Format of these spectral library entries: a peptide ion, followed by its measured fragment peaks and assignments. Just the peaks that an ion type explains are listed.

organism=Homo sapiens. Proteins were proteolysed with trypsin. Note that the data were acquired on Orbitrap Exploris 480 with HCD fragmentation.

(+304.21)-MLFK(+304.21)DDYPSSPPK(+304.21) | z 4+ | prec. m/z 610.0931
(120.081,40) F immonium / (136.076,56) Y immonium / (157.097,20) int. PS-CO / (167.082,17) int. PS-H2O / (185.092,11) int. PS / (274.690,32) y2^2 / (305.215,26) intact tag / (323.216,43) y3^2 /
(408.260,4) a1 / (436.255,22) b1 / (451.320,83) y1 / (548.373,100) y2 / (549.339,27) b2 / (564.857,7) b4^2 / (622.372,7) b5^2 / (645.426,29) y3 /
(663.362,7) int. K(+304.21)DD / (679.885,68) b6^2 / (696.408,5) b3 / (732.457,5) y4 / (761.418,11) b7^2 / (810.433,5) int. FK(+304.21)DD
Conf.: firm, 99%

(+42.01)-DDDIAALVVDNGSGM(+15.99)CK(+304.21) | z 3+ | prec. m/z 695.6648
(158.045,62) b1 / (256.166,64) int. IAA / (273.072,57) b2 / (284.197,21) int. ALV / (305.215,35) intact tag / (355.234,17) int. AALV / (360.104,10) a3 / (370.088,12) b3-H2O /
(388.099,98) b3 / (451.320,100) y1 / (473.188,41) a4 / (501.183,58) b4 / (554.329,72) y2 / (572.219,48) b5 / (637.366,16) y3-CH4SO / (643.258,15) b6 /
(758.386,27) y4 / (781.420,12) y5-CH4SO / (838.442,16) y6-CH4SO / (845.419,12) y5 / (902.441,10) y6 / (952.485,9) y7-CH4SO / (1016.484,8) y7 / (1067.515,12) y8-CH4SO
Conf.: firm, 99%